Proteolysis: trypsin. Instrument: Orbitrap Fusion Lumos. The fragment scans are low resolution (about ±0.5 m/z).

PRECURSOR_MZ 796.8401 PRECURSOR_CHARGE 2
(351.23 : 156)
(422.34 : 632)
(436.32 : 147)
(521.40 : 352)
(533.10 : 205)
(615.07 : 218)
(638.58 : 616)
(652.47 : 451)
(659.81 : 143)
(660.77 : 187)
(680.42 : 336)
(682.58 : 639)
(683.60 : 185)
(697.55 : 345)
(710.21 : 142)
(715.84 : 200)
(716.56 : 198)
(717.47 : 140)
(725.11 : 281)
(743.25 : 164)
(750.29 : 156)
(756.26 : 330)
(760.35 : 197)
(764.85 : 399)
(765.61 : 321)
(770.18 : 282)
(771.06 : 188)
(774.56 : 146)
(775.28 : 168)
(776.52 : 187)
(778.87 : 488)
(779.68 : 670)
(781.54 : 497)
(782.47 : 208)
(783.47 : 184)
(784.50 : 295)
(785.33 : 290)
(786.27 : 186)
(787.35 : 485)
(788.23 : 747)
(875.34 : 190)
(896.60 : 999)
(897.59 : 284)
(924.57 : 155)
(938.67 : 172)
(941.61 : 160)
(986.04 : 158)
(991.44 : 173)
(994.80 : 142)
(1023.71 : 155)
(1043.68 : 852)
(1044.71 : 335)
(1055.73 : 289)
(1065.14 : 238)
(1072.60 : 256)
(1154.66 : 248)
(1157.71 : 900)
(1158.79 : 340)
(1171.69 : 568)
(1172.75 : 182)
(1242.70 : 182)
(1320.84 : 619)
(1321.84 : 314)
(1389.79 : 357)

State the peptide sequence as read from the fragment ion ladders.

The precursor is at m/z 796.8401, its charge is 2+, and its neutral mass is 1591.666 Da.

y series from the C-terminal end, starting value H2O + H+ (19.018):
y ion 351.23: +332.21 = residues left unassigned
y ion 422.34: +71.11 = A
y ion 521.40: +99.06 = V
y ion 652.47: +131.07 = M
y ion 781.54: +129.07 = E
y ion 896.60: +115.06 = D
y ion 1043.68: +147.08 = F
y ion 1157.71: +114.03 = N
y ion 1320.84: +163.13 = Y
Delta (MH+ - last y): 271.83 = residues left unassigned

Reading the b ions from the N-terminus, with a proton (1.007) as the start:
b ion 436.32: +435.31 = residues left unassigned
b ion 697.55: +261.23 = a gap that may be F + N, or M(+15.99) + N (this step gives no order)
b ion 941.61: +244.06 = a gap that may be D + E, or F + P, or L/I + M, or M(+15.99) + P (this step gives no order)
b ion 1072.60: +130.99 = M
b ion 1171.69: +99.09 = V
b ion 1242.70: +71.01 = A
b ion 1389.79: +147.09 = tentatively F, or M(+15.99)
MH+ - H2O - last b ion: 184.87 = a gap that may be A + N, or G + K/Q (this step gives no order)

Putting the steps together: [gap 271.83]YNFDEMVA[gap 147.09][gap 184.87]. This is not a full sequence.

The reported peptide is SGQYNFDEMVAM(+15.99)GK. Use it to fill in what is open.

SGQ weighs 272.112, for the gap of 271.83.
M(+15.99) weighs 147.035, for the gap of 147.09.
GK weighs 185.116, for the gap of 184.87.
Peptide mass: 1591.665 Da (calculated).

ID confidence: 0.99
Ions assigned:
  351.23 y3
  422.34 y4
  436.32 b4
  521.40 y5
  652.47 y6
  680.42 b6-NH3
  697.55 b6
  725.11 y12(2+)
  781.54 y7
  782.47 y7+i
  784.50 a7
  788.23 parent-H2O(2+)
  896.60 y8
  897.59 y8+i
  924.57 b8-NH3
  941.61 b8
  1043.68 y9
  1044.71 y9+i
  1072.60 b9
  1154.66 b10-NH3
  1157.71 y10
  1158.79 y10+i
  1171.69 b10
  1172.75 b10+i
  1242.70 b11
  1320.84 y11
  1321.84 y11+i
  1389.79 b12